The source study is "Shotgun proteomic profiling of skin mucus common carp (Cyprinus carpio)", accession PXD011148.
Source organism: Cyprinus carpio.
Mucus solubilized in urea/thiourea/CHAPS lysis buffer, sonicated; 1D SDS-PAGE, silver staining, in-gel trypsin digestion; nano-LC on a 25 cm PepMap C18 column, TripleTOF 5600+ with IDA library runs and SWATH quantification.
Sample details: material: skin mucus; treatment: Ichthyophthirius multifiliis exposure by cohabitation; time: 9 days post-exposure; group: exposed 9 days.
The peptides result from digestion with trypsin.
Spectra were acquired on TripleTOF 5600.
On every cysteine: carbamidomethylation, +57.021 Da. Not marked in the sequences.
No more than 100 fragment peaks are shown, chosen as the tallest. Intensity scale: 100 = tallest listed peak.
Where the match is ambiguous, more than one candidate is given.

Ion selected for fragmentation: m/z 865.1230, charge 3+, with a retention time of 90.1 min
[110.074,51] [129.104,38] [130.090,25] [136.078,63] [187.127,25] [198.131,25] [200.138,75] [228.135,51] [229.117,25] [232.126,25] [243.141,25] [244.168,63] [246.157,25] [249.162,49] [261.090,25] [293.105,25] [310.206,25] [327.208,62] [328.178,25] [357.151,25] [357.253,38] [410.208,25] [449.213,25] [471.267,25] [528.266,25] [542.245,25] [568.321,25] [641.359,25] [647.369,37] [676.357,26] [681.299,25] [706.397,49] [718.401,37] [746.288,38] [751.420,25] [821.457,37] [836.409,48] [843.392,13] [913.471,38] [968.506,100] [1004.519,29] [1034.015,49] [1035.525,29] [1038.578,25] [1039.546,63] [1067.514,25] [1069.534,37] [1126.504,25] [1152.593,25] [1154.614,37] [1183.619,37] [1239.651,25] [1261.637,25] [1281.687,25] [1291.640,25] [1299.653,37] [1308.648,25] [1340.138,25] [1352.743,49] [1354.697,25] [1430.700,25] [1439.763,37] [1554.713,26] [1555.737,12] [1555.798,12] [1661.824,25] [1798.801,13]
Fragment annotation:
y8: 968.506
a2: 200.138
immonium Y: 136.078
y2: 244.168
b10: 1039.546
b3: 327.208
b2: 228.135
y1-H2O: 129.104
y3: 357.253
y16^2+: 913.471
y7: 821.457
b20^2+: 1069.534
y10: 1154.614
y22^2+: 1183.619
b14: 1439.763
b13-NH3^2+: 676.357
b11-NH3^2+: 568.321
b12: 1239.651
y12: 1354.697
Shortlist:
  NIVEAAAVRDISEASVFDSYVLPK (fairly confident)
Chemical formula: C116H185N29O38 | Precursor mass error: +1.4 ppm | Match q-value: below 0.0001 | Neutral mass: 2592.347 Da | Stretches of unproven order: N1-I2, E4-V8, R9-D10, I11-S12, E13-A14, S15-V16, D18-Y20, P23-K24